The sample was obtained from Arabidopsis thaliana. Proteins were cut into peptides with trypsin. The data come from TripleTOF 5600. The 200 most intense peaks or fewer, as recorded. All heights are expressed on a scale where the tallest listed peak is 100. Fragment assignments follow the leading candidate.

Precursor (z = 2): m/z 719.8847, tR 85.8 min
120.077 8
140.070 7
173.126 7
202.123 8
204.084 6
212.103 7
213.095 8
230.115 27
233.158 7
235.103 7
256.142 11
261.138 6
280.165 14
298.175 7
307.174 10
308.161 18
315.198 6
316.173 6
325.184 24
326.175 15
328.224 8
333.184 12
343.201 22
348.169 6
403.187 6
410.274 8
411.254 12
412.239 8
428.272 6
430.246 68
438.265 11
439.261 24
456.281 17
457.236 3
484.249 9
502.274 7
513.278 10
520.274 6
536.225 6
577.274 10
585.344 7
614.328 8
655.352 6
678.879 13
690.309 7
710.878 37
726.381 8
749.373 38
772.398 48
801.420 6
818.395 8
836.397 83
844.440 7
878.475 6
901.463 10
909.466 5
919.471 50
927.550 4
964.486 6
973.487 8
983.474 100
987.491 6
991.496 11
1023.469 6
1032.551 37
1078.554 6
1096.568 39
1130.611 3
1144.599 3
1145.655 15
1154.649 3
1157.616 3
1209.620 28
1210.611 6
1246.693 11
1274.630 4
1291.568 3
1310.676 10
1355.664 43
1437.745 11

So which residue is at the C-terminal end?
Lysine, K.

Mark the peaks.
212.103 b2-H2O+
230.115 b2+
315.198 a3+
325.184 b3-H2O+
326.175 b3-NH3+
328.224 int. TLL
343.201 b3+
412.239 y3-H2O+
430.246 y3+
438.265 b4-H2O+
439.261 b4-NH3+
456.281 b4+
577.274 y4+
585.344 b5-H2O+
614.328 y5-CH4SO+
710.878 precursor-H2O++
749.373 y6+
772.398 y7-CH4SO+
818.395 y7-H2O+
836.397 y7+
844.440 b8-H2O+
919.471 y8-CH4SO+
983.474 y8+
991.496 b9-H2O+
1032.551 y9-CH4SO+
1078.554 y9-H2O+
1096.568 y9+
1209.620 y10+
1246.693 y11-CH4SO+
1274.630 b11-H2O+
1310.676 y11+

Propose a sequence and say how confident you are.
QTLLFSATM(+15.99)PWK, very high